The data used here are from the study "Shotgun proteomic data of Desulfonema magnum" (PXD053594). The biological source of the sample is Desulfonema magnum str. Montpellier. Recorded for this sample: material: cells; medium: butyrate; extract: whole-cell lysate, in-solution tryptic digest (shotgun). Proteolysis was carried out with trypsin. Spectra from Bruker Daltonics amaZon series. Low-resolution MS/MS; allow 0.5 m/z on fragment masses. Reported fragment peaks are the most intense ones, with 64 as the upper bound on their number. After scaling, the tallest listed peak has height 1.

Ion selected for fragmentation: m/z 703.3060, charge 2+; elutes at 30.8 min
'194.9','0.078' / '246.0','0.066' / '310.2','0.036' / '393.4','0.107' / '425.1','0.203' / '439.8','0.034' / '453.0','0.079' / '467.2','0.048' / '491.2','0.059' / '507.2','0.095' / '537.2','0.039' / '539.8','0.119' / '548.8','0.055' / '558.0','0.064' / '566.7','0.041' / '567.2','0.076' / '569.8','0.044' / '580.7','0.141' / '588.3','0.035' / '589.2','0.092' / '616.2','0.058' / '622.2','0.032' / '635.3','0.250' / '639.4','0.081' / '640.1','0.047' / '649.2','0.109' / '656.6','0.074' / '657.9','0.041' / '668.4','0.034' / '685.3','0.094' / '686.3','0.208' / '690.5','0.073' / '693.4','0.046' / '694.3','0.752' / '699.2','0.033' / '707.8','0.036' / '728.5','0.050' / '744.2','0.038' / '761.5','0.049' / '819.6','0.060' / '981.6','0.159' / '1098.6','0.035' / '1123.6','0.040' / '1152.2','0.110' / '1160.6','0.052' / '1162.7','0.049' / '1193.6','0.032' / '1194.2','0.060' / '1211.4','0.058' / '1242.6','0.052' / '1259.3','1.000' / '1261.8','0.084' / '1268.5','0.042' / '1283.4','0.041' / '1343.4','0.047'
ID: HGDDYQC[Carbamidomethyl]HFVK
Reliability: almost certain
Close rivals: none in contention
Modifications: carbamidomethylation on C7
Molecular formula: C61H84N18O19S
Monoisotopic mass: 1404.5881 Da
Error: +6.7 ppm
Bond coverage: 8 of 10
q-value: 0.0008
Taxon: Desulfonema magnum
Observed mass: 1404.597 Da
Order taken from the database: Q6-H8
Annotation:
194.9 → b2
246.0 → y2
310.2 → b3
393.4 → y3
425.1 → b4
491.2 → y7^2
507.2 → b8^2
539.8 → y8-H2O^2
548.8 → y8^2
580.7 → b9^2
588.3 → b5
635.3 → y10^2
694.3 → parent-H2O^2
699.2 → b6-NH3
981.6 → y7
1211.4 → y9
1259.3 → b10
1268.5 → y10